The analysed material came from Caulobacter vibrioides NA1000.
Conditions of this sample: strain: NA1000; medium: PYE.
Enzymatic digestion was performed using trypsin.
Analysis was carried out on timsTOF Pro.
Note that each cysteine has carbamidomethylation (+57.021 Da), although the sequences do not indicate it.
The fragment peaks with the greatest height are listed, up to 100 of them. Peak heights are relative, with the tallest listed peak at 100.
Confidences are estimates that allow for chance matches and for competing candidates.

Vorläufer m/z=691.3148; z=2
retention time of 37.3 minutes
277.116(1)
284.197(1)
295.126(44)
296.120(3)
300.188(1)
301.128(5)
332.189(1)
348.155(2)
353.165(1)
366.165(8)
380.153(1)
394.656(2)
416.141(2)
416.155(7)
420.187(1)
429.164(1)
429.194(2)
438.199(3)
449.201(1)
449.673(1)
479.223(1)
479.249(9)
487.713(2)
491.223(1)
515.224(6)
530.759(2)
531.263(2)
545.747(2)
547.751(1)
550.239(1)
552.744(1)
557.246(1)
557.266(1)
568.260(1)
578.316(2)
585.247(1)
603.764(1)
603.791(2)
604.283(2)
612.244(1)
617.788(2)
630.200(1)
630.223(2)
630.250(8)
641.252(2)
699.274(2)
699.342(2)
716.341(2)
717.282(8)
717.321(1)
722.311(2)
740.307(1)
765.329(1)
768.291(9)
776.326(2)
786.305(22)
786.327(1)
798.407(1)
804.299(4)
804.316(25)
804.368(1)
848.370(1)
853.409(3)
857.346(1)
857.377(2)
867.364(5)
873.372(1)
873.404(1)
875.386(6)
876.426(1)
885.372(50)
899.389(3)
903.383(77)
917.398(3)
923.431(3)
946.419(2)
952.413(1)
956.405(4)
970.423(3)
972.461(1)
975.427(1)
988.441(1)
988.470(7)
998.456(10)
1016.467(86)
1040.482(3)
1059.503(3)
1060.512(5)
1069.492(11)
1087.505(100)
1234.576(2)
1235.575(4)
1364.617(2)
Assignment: YHDVDSSVLAFE (99%)
Calculated monoisotopic mass: 1380.6198 Da
Bonds covered: 10 of 11
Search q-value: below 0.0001
Protein: Elongation factor G (fusA, B8H414)
Position in protein: 572-583
Organism: Caulobacter vibrioides
Neutral mass: 1380.615 Da
Labelled peaks:
| m/z | ion |
|---|---|
| 295.126 | y2 |
| 366.165 | y3 |
| 479.249 | y4 |
| 578.316 | y5 |
| 301.128 | b2 |
| 416.155 | b3 |
| 515.224 | b4 |
| 630.250 | b5 |
| 717.282 | b6 |
| 804.316 | b7 |
| 903.383 | b8 |
| 1016.467 | b9 |
| 1087.505 | b10 |
| 1234.576 | b11 |
| 617.788 | b11++ |
| 277.116 | y2-H2O |
| 348.155 | y3-H2O |
| 612.244 | b5-H2O |
| 699.274 | b6-H2O |
| 786.305 | b7-H2O |
| 885.372 | b8-H2O |
| 998.456 | b9-H2O |
| 1069.492 | b10-H2O |
| 875.386 | a8 |
| 988.470 | a9 |
| 1059.503 | a10 |
| 284.197 | internal VLA |
| 300.188 | internal SVL |